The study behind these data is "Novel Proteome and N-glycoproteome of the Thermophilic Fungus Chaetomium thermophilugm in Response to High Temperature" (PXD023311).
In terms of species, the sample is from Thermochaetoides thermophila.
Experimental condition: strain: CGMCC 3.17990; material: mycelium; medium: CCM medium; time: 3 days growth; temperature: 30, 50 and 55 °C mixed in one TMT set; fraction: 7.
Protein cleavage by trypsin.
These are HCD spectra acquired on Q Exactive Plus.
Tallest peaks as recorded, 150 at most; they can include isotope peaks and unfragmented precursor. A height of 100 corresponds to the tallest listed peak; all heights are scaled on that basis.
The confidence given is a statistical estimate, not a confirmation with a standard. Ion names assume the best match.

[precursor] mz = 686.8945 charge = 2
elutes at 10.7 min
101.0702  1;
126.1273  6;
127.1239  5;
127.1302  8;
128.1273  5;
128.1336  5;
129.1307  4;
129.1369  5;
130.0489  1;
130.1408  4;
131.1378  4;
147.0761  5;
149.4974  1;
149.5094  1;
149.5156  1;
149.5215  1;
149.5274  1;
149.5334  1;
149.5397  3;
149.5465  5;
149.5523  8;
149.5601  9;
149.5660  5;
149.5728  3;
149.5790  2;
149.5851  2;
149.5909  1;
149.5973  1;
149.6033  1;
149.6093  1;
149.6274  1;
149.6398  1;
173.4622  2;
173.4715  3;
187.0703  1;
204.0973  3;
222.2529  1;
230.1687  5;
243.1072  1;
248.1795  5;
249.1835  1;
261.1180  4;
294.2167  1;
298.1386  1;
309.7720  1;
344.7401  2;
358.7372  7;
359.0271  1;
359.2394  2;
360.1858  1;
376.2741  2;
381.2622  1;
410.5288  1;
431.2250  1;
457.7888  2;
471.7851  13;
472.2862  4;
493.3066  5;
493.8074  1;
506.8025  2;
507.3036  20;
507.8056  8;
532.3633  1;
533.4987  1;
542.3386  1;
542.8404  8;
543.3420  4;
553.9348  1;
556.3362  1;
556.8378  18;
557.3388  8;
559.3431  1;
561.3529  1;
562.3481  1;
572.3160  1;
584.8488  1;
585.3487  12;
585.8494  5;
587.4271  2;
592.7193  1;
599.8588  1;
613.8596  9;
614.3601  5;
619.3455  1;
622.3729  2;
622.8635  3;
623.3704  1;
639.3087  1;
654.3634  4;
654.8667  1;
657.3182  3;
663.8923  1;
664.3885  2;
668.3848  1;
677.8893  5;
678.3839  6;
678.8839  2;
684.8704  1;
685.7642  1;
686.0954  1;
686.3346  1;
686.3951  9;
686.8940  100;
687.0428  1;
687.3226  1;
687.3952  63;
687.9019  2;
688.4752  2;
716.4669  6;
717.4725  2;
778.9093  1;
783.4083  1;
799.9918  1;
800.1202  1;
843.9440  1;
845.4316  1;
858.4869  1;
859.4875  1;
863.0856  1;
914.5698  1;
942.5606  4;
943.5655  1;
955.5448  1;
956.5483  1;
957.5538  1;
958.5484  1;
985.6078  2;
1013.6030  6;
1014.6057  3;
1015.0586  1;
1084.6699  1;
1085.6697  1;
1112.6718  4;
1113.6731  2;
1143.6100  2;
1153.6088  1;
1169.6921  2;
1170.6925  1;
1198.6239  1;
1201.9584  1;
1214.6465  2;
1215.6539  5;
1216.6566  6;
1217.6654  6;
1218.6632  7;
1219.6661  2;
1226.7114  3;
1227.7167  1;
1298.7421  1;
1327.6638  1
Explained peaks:
147.08 y1 +Q
204.10 y2 +G
261.12 y3 +G
360.19 y4 +V
431.23 y5 +A
657.32 y7 +PE
587.43 b1 +(tmt)-K(tmt)
716.47 b2 +E
942.56 b4 +PE
471.79 b4²⁺
1013.60 b5 +A
507.30 b5²⁺
1112.67 b6 +V
556.84 b6²⁺
1169.69 b7 +G
585.35 b7²⁺
1226.71 b8 +G
613.86 b8²⁺
187.07 y2-NH3
243.11 y3-H2O
639.31 y7-H2O
914.57 a4
985.61 a5
1084.67 a6
677.89 precursor-H2O²⁺
678.38 precursor-NH3²⁺
686.89 precursor²⁺
298.14 internal PEA
101.07 immonium Q
230.17 whole tag
126.13 tag reporter
127.12 tag reporter
127.13 tag reporter
128.13 tag reporter
128.13 tag reporter
129.13 tag reporter
129.14 tag reporter
130.14 tag reporter
131.14 tag reporter
472.29 b4²⁺ isotope
507.81 b5²⁺ isotope
557.34 b6²⁺ isotope
585.85 b7²⁺ isotope
614.36 b8²⁺ isotope
678.88 precursor-NH3²⁺ isotope
687.40 precursor²⁺ isotope
687.90 precursor²⁺ 2nd isotope
717.47 b2 isotope
943.57 b4 isotope
1014.61 b5 isotope
1085.67 a6 isotope
1113.67 b6 isotope
1170.69 b7 isotope
1227.72 b8 isotope
Rank 1: (tmt)-K(tmt)EPEAVGGQ
How sure: 99%
Mods: a TMT 6/10/11-plex tag on the N-terminus and a TMT 6/10/11-plex tag on K1
Molecular formula: C54[13C]8H103N13[15N]2O19
Theoretical neutral mass: 1371.7764 Da
Error: -1.4 ppm
Bonds covered: 7 of 8
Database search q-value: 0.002
Protein: Putative fatty acid binding protein (CTHT_0038410, G0S8K5)
Protein's organism: Chaetomium thermophilum
Neutral mass: 1371.774 Da
Peptide ends: one end was not made by the enzyme